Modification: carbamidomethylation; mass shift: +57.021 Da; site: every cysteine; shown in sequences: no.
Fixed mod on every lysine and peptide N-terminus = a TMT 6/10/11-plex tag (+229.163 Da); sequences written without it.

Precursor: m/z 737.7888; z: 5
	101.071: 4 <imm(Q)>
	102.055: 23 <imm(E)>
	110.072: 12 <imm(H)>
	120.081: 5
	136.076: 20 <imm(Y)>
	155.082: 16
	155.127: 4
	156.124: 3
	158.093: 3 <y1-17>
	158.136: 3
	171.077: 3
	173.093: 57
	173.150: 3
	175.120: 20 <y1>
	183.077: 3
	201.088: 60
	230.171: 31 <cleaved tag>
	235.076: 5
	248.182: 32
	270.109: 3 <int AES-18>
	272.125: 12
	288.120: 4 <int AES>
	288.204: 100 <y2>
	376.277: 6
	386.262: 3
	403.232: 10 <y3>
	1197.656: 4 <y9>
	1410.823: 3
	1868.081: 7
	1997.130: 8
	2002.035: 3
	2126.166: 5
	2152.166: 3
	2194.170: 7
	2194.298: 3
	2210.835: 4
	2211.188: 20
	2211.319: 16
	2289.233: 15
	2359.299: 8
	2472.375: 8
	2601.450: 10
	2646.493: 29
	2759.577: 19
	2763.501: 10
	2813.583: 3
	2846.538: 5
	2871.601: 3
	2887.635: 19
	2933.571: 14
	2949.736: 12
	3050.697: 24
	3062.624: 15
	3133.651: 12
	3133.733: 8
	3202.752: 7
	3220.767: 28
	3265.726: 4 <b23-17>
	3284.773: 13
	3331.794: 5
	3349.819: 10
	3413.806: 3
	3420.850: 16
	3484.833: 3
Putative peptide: AEAESM[+15.9949]YQIKYEELQSLAGKHGDDLR (60%); else none of these (40%)
Neutral mass: 3683.908 Da

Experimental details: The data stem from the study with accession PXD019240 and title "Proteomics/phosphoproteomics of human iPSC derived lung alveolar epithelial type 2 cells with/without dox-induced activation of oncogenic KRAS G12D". The sample comes from Homo sapiens. Conditions of this sample: strain: iPSC line with NKX2-1 GFP and SFTPC tdTomato reporters; material: iPSC-derived alveolar epithelial type 2 cells; genotype: doxycycline-inducible KRAS G12D in AAVS1; extract: whole proteome; tmt mix: doxycycline vs vehicle. Proteolytic enzyme: trypsin. Measurements were performed with Q Exactive HF-X as the instrument. Processing: isotope clusters collapsed and converted to charge 1; other peaks left as measured.